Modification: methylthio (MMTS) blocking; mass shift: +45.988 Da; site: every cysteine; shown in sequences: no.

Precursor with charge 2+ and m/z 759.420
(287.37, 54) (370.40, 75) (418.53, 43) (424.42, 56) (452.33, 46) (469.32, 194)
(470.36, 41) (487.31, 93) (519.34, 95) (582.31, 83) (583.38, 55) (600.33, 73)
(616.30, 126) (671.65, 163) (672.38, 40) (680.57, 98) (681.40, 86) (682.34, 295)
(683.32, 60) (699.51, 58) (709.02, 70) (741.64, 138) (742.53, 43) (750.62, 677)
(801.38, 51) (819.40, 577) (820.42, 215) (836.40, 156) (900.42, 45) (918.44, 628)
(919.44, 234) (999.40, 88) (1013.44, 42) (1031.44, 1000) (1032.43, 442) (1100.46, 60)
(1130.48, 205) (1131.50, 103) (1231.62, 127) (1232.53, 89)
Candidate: TGQTVIVHYTGTLK
Probability correct: 0.99
Chemical formula: C68H112N18O21 | Calculated mass: 1516.8249 Da | Explained intensity: 88% | Backbone bonds with an ion: 10 of 13 | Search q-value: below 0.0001 | Neutral mass: 1516.825 Da | Order not fixed by the main ion series: G11-K14
Ion assignments:
  469.32 b5-H2O
  470.36 b5-H2O M+1
  487.31 b5
  519.34 y5
  582.31 b6-H2O
  600.33 b6
  616.30 y11^2+
  680.57 y12^2+
  682.34 y6
  683.32 y6 M+1
  699.51 b7
  709.02 y13^2+
  750.62 prec-H2O^2+
  801.38 y7-H2O
  819.40 y7
  820.42 y7 M+1
  836.40 b8
  900.42 y8-H2O
  918.44 y8
  919.44 y8 M+1
  999.40 b9
  1013.44 y9-H2O
  1031.44 y9
  1032.43 y9 M+1
  1100.46 b10
  1130.48 y10
  1131.50 y10 M+1
  1231.62 y11
  1232.53 y11 M+1

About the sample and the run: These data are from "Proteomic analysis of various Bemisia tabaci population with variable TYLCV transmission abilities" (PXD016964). Sample from Bemisia tabaci. Digest: trypsin. Mass spectrometer used: LTQ Orbitrap Velos. Low-resolution MS/MS; allow 0.5 m/z on fragment masses.